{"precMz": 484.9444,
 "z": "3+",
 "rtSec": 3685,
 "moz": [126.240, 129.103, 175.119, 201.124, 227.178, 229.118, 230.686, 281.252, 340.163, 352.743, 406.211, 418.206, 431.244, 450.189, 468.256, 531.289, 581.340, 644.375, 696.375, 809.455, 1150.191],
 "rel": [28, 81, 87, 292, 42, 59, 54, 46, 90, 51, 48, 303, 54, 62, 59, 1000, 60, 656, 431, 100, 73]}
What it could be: {"DLKPQNLLINER": "90%"}
Mods: none
Molecular formula: C63H109N19O20
Calculated mass: 1451.8096 Da
Explained intensity: 85%
Bond coverage: 6 of 11
Neutral mass: 1451.811 Da
Order taken from the database: D1-L2, K3-N6, N10-E11
Marked peaks: y1 175.119 | a2 201.124 | int LL 227.178 | b2 229.118 | int PQN 340.163 | y3 418.206 | int KPQN 468.256 | y4 531.289 | y5 644.375 | b6 696.375 | b7 809.455

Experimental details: Species of origin: Homo sapiens. The peptides come from proteins digested with trypsin. Ions fragmented via HCD.